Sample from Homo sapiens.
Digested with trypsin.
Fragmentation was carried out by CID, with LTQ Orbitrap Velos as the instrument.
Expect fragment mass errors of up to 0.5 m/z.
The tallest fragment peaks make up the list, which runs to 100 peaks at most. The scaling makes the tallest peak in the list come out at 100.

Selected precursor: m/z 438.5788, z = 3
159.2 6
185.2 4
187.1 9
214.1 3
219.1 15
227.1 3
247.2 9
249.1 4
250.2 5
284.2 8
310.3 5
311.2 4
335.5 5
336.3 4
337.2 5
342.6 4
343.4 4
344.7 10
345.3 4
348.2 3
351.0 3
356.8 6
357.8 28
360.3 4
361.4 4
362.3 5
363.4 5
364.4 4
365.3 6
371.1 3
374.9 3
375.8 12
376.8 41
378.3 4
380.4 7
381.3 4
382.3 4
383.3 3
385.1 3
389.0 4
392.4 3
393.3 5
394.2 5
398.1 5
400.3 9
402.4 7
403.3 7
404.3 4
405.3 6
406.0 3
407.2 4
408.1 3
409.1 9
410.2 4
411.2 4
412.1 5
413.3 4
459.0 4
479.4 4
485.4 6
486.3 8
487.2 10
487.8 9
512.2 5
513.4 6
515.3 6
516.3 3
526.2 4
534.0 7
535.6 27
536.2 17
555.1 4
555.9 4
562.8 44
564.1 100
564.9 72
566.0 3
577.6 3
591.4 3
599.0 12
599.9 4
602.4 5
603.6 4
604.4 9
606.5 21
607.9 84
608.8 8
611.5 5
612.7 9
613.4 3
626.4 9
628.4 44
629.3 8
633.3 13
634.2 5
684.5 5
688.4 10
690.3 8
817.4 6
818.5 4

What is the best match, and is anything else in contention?
- VSGPGVEPHGVLR(+10) (prob. 99%)

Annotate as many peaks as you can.
m/z 185.2: y1
m/z 187.1: b2
m/z 344.7: y6++
m/z 357.8: y10+++
m/z 376.8: y11+++
m/z 398.1: b5
m/z 409.1: y7++
m/z 487.2: y9++
m/z 536.2: y10++
m/z 564.1: y11++
m/z 599.0: y12-H2O++
m/z 607.9: y12++
m/z 626.4: b7
m/z 688.4: y6
m/z 817.4: y7
m/z 818.5: y7 M+1

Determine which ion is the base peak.
The m/z 564.1 peak is y11++, meaning the last 11 residues (GPGVEPHGVLR), charge 2+.

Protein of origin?
Filamin-C (FLNC, Q14315), residues 1255 to 1267.